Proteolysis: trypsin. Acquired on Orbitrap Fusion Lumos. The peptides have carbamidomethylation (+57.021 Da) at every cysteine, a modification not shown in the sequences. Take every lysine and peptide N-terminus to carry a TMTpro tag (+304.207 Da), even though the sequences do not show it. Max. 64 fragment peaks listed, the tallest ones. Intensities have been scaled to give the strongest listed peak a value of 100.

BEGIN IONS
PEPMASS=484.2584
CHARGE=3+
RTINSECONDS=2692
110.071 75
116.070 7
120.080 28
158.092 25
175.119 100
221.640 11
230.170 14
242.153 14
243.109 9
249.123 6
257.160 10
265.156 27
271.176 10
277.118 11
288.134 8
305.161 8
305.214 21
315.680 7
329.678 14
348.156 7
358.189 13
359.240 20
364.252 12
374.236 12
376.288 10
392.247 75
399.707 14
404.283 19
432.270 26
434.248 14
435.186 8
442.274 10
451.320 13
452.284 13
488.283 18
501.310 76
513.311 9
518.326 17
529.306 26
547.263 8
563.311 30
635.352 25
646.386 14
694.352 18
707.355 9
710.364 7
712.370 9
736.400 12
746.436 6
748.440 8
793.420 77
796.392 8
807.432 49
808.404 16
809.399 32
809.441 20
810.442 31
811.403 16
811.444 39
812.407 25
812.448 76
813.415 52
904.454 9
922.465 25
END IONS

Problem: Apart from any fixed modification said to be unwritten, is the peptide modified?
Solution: No.

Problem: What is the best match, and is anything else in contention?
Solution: {"SHEGTFEAIR": "confident"}

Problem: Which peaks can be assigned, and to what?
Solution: 110.07 = imm. H, 120.08 = imm. F, 158.09 = y1-NH3, 175.12 = y1, 249.12 = internal TF, 265.16 = b2(2+), 271.18 = y2-NH3, 277.12 = internal FE, 305.21 = whole tag, 329.68 = b3(2+), 348.16 = internal FEA, 358.19 = b4(2+), 359.24 = y3, 364.25 = a1, 392.25 = b1, 399.71 = b5-H2O(2+), 435.19 = internal EGTF, 488.28 = y4, 501.31 = a2, 529.31 = b2, 635.35 = y5, 736.40 = y6, 793.42 = y7, 904.45 = y8-H2O, 922.47 = y8

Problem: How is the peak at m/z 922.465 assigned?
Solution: m/z 922.465 = y8; the last 8 residues (EGTFEAIR), charge 1+.